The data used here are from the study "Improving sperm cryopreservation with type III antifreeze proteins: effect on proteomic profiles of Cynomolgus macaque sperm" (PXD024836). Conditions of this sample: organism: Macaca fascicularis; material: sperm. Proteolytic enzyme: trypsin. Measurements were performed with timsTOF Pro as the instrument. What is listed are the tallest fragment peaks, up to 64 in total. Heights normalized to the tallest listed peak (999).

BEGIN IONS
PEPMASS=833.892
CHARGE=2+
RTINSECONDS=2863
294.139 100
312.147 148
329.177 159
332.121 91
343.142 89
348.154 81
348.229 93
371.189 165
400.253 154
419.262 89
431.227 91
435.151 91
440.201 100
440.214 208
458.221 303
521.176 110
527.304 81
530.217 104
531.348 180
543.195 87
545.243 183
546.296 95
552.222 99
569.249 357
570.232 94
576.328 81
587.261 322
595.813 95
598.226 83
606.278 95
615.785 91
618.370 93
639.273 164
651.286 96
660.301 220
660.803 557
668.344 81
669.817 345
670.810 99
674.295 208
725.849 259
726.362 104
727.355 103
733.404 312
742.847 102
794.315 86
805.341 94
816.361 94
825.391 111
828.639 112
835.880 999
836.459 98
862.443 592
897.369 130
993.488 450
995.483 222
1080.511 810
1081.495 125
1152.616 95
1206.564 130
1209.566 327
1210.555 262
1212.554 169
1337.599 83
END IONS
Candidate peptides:
- ESLQESMEDSLATVK	99%
Mods: none
Explained intensity: 52%
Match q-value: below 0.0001
Measured neutral mass: 1665.769 Da
Identified fragments:
  312.147 b3-18
  329.177 internal SLQ
  371.189 internal LQE
  400.253 y4-18
  440.214 b4-18
  458.221 b4
  531.348 y5
  569.249 b5-18
  570.232 b5-17
  587.261 b5
  618.370 y6
  660.301 y12-18^2
  660.803 y12-17^2
  674.295 b6
  725.849 y13^2
  733.404 y7
  805.341 b7
  825.391 p-17^2
  862.443 y8
  993.488 y9
  1080.511 y10
  1209.566 y11
  1337.599 y12